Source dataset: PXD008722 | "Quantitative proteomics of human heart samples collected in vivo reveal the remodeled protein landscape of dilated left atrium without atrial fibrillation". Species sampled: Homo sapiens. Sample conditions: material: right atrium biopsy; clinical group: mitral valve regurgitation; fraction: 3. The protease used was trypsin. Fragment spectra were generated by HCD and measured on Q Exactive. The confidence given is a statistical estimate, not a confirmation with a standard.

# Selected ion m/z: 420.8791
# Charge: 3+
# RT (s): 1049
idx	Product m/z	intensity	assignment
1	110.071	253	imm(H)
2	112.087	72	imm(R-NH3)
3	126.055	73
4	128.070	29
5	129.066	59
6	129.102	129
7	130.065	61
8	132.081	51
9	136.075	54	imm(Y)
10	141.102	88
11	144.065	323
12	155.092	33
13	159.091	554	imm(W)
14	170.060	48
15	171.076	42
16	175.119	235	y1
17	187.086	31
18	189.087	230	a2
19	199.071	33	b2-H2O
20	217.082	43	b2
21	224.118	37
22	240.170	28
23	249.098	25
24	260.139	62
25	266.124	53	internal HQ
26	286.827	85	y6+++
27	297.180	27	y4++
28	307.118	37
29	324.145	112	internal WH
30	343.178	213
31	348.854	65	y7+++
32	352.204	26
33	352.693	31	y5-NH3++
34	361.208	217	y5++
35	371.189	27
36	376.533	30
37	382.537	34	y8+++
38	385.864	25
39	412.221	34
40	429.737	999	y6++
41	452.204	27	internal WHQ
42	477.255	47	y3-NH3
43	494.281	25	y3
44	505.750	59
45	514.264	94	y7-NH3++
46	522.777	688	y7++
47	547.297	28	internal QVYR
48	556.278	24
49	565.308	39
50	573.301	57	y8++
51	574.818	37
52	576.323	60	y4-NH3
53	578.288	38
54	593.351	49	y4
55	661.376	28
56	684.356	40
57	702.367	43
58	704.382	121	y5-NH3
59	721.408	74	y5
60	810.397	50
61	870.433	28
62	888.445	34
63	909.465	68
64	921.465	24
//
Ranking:
* DTWHQVYRR | 0.99
PTMs: none; Elemental formula: C56H81N19O15; Calculated monoisotopic mass: 1259.6160 Da; Matched intensity: 68%; Bond coverage: 7 of 8